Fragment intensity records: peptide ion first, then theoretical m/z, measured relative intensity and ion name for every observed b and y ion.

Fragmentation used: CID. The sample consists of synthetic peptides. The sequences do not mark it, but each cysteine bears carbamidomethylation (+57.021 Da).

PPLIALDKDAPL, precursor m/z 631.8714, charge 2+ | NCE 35
229.155	47 y2
300.192	7 y3
308.197	6 b3
421.281	14 b4
482.279	7 b9++
492.318	10 b5
517.798	19 b10++
534.819	2 y10++
543.314	14 y5
566.324	21 b11++
583.345	16 y11++
605.402	13 b6
658.341	8 y6
720.429	13 b7
771.425	11 y7
842.462	22 y8
848.524	14 b8
955.546	11 y9
963.551	17 b9
1034.588	100 b10
1068.630	5 y10
1165.683	5 y11

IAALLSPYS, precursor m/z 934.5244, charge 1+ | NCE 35
366.166	10 y3
369.250	5 b4
453.198	18 y4
482.334	6 b5
566.282	5 y5
569.366	42 b6
666.419	3 b7
679.366	5 y6
750.403	7 y7
821.440	2 y8
829.482	100 b8

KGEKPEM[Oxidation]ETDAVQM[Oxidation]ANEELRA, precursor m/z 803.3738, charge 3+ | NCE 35
246.156	7 y2
315.166	4 b3
359.240	18 y3
443.261	16 b4
473.221	4 b8++
475.224	4 y8++
488.283	24 y4
523.745	3 b9++
539.253	16 y9++
540.314	12 b5
581.258	11 b10++
588.788	3 y10++
616.777	14 b11++
617.325	33 y5
624.306	3 y11++
666.311	36 b12++
669.357	13 b6
681.820	12 y12++
730.340	41 b13++
731.368	100 y6
732.343	29 y13++
796.865	1 y14++
816.392	8 b7
839.377	28 b15++
870.382	3 y15++
896.398	20 b16++
945.435	4 b8
949.441	37 y8
960.919	34 b17++
983.430	17 y17++
1025.441	24 b18++
1046.482	8 b9
1047.478	7 y18++
1077.499	53 y9
1081.983	16 b19++
1111.999	1 y19++
1140.510	13 y20++
1160.033	7 b20++
1161.509	7 b10
1176.568	11 y10
1232.546	11 b11
1247.605	5 y11
1331.615	17 b12
1362.632	3 y12
1459.673	4 b13

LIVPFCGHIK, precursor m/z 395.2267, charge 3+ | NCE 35
199.132	19 y3++
227.175	17 b2
326.244	4 b3
381.192	1 y6++
429.718	40 y7++
454.277	1 y4
479.252	100 y8++
535.794	4 y9++

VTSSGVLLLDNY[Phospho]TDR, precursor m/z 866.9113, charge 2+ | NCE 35
290.146	2 y2
375.187	1 b4
391.194	7 y3
432.209	3 b5
531.277	10 b6
545.234	4 y8++
601.776	2 y9++
634.223	11 y4
644.361	16 b7
651.310	1 y10++
679.821	2 y11++
723.337	8 y12++
748.266	62 y5
757.445	38 b8
766.853	29 y13++
817.377	7 y14++
870.529	2 b9
976.377	100 y7
985.556	13 b10
1089.461	83 y8
1099.599	4 b11
1202.545	68 y9
1301.614	7 y10
1342.629	7 b12
1358.635	10 y11
1443.677	3 b13
1445.667	3 y12
1532.699	2 y13
1558.704	4 b14

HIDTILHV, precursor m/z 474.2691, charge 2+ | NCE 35
234.116	1 b4++
251.150	26 b2
255.145	24 y2
366.177	5 b3
368.229	6 y3
415.730	100 b7++
580.309	14 b5
582.361	6 y5
693.393	57 b6
697.388	44 y6
810.472	12 y7
830.452	2 b7

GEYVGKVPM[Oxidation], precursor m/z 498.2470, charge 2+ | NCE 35
166.053	2 y1
187.071	7 b2
263.106	75 y2
323.683	2 y6++
350.135	30 b3
362.174	11 y3
405.215	60 y7++
415.724	6 b8++
449.203	83 b4
469.736	9 y8++
490.269	45 y4
506.225	1 b5
547.291	100 y5
634.320	9 b6
646.359	40 y6
733.388	98 b7
809.423	22 y7
830.441	2 b8

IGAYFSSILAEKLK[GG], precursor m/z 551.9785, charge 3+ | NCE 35
171.113	5 b2
242.150	4 b3
261.156	22 y1
316.192	8 y4++
351.711	19 y5++
374.240	13 y2
405.213	7 b4
408.253	30 y6++
464.795	5 y7++
502.335	27 y3
508.311	11 y8++
552.282	1 b5
625.361	27 y10++
631.377	75 y4
639.314	4 b6
640.848	5 b12++
697.390	18 b13++
702.414	100 y5
706.893	33 y11++
726.346	13 b7
742.411	49 y12++
770.922	71 y13++
815.499	33 y6
839.430	54 b8
928.583	2 y7
952.514	18 b9
1023.551	3 b10
1152.594	4 b11
1280.688	3 b12

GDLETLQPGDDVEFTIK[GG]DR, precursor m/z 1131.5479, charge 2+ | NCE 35
516.230	2 b5
532.284	4 y3
629.314	6 b6
645.368	2 y4
746.416	5 y5
753.365	4 y12++
757.373	8 b7
893.484	6 y6
924.460	2 y15++
1022.527	6 y7
1045.524	4 y17++
1121.595	2 y8
1236.622	5 y9
1240.569	1 b12
1351.649	2 y10
1369.612	1 b13
1408.670	4 y11
1505.723	100 y12
1516.680	1 b14
1617.728	3 b15
1633.782	6 y13
1746.866	1 y14

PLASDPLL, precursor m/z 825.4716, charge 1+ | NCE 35
282.181	8 b3
342.239	15 y3
369.213	4 b4
457.266	4 y4
484.240	100 b5
544.298	3 y5
581.293	4 b6
615.335	6 y6
694.377	33 b7
728.419	3 y7

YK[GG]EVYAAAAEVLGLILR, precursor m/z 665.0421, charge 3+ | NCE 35
201.147	5 y3++
203.608	2 b2++
268.129	1 b3++
286.200	1 y5++
288.203	15 y2
317.663	3 b4++
342.742	3 y6++
392.276	2 y7++
401.287	27 y3
406.208	5 b2
434.714	4 b6++
456.797	2 y8++
470.232	2 b7++
492.316	4 y9++
505.751	10 b8++
514.371	28 y4
527.835	3 y10++
535.251	4 b3
541.269	14 b9++
563.353	6 y11++
571.393	100 y5
598.872	89 y12++
605.791	18 b10++
634.320	13 b4
655.325	24 b11++
684.477	21 y6
711.867	55 b12++
740.378	27 b13++
783.545	11 y7
794.459	2 y15++
796.920	14 b14++
797.383	16 b5
853.462	32 b15++
868.420	5 b6
910.004	14 b16++
912.588	7 y8
939.457	7 b7
983.625	5 y9
1010.494	4 b8
1081.531	2 b9
1210.574	2 b10